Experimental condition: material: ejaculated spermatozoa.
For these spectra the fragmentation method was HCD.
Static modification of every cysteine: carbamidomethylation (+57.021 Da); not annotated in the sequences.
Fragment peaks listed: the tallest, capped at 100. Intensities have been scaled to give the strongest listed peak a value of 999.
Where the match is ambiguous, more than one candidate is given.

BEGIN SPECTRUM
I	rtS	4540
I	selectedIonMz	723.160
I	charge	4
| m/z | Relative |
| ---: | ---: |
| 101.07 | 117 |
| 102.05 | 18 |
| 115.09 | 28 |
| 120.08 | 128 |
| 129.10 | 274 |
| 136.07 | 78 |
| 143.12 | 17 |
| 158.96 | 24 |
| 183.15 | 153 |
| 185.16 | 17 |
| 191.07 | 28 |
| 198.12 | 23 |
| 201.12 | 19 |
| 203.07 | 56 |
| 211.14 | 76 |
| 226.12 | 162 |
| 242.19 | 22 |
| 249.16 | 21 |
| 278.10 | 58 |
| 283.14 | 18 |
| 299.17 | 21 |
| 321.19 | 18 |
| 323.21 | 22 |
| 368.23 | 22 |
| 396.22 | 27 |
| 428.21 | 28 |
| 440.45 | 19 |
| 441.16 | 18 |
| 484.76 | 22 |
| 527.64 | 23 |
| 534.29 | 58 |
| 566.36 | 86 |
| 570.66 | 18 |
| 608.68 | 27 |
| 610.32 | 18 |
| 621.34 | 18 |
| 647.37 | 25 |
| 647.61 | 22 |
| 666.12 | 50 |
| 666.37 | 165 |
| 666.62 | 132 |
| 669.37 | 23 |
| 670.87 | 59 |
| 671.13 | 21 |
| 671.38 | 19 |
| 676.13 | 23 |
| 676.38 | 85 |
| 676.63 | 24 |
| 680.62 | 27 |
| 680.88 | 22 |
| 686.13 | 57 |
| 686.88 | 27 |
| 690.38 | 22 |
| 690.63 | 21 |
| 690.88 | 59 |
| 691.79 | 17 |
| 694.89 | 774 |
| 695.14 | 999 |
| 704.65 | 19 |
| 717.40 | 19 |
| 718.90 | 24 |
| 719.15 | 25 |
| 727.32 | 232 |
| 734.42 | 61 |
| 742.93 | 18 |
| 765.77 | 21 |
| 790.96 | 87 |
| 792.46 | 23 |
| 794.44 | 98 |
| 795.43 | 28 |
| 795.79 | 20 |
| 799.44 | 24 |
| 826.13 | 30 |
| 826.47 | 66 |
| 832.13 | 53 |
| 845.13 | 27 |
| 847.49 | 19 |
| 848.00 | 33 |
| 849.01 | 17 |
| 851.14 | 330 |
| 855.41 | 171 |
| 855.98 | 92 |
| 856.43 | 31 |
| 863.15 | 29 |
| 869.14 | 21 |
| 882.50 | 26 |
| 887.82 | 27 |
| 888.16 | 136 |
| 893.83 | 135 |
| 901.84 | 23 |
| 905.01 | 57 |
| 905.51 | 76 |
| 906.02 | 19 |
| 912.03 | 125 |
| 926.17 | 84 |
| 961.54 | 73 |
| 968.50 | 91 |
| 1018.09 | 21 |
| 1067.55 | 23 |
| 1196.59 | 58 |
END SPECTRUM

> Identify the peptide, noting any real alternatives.
LPQGLSFAKRLQQLIEVLKGKTYSDG
Est. probability: 0.99
Other candidates: none

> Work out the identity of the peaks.
y25^4 isotope 695.14
y25^4 694.89
y23^3 851.14
y7 727.32
y8 855.41
a2 183.15
y24^3 893.83
imm. F 120.08
b16^2 912.03
imm. Q 101.07
y21^3 794.44
y9 968.50
b14^2 790.96
y25^3 926.17
imm. Y 136.07
b2 211.14
b17^2 961.54
b13^2 734.42
y3 278.10
y10^2 534.29
y11 1196.59
y22^3 832.13
b15^2 isotope 848.00
y8^2 428.21
y2 191.07
b4 396.22
prec-NH3^4 isotope 719.15
prec-NH3^4 718.90
b14^3 527.64
y10 1067.55
y9^2 484.76
a4 368.23
b18^2 1018.09
int(QGL) 299.17
b15^2 847.49
imm. E 102.05
y4 441.16
b3-H2O 321.19
int(PQG) 283.14